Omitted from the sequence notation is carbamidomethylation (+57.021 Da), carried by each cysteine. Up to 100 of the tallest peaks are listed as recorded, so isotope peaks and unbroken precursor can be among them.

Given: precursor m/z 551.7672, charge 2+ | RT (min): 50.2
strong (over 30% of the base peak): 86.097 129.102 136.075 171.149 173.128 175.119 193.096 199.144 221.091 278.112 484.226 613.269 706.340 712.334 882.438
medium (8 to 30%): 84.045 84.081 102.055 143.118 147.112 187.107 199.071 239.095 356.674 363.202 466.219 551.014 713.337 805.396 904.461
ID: GYGLVEGHDR (secure)
PTMs: none | Theoretical neutral mass: 1101.5203 Da | Bond coverage: 6 of 9 | Protein match: Supervillin (SVIL, O95425) | Stretches of unproven order: G1-Y2, G7-D9
Matched peaks: 175.119 is y1; 484.226 is y4; 613.269 is y5; 712.334 is y6; 356.674 is y6^2; 882.438 is y8; 221.091 is b2; 278.112 is b3; 466.219 is y4-18; 193.096 is a2; 84.045 is E-18 immonium; 86.097 is L/I immonium; 102.055 is E immonium; 136.075 is Y immonium; 713.337 is y6 13C

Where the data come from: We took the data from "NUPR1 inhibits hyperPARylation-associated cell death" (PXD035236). The sample was prepared from Homo sapiens. Sample conditions: strain: MiaPaCa-2; material: cell lysate immunoprecipitate; genotype: GFP-NUPR1 overexpression; treatment: control (complete DMEM); time: 24 h; extract: anti-GFP immunoprecipitation (GFP-Trap). Proteins were subjected to digestion with trypsin. Spectra from Q Exactive Plus, fragmentation method HCD.